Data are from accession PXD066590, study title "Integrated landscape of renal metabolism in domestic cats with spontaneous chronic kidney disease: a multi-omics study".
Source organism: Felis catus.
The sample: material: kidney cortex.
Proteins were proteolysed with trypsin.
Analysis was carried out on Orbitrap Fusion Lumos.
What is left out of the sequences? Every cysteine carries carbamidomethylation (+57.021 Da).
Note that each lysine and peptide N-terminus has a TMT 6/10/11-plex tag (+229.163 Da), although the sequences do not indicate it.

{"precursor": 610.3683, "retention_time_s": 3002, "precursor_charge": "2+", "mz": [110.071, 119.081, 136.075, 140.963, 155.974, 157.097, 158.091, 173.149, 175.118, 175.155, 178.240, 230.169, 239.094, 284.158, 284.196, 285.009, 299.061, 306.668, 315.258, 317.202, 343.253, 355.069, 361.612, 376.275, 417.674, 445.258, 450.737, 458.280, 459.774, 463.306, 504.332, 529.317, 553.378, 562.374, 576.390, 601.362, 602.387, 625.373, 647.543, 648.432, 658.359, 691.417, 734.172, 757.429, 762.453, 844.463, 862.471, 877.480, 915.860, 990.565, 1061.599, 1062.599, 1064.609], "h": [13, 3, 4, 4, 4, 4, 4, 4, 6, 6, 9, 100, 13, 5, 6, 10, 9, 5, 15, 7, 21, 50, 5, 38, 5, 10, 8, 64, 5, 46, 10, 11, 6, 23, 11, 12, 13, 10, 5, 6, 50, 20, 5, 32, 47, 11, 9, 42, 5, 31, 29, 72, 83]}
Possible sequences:
  LDAEVSK | confident
Theoretical neutral mass: 1218.7225 Da
Precursor mass error: -0.4 ppm
Matched intensity: 52%
Species: Felis catus
Neutral mass: 1218.722 Da
Order not shown by the fragments: none
Matched peaks: 230.17 is tag ion, 315.26 is a1, 343.25 is b1, 376.28 is y1, 458.28 is b2, 463.31 is y2, 529.32 is b3, 562.37 is y3, 601.36 is p-H2O++, 658.36 is b4, 691.42 is y4, 757.43 is b5, 762.45 is y5, 844.46 is b6, 877.48 is y6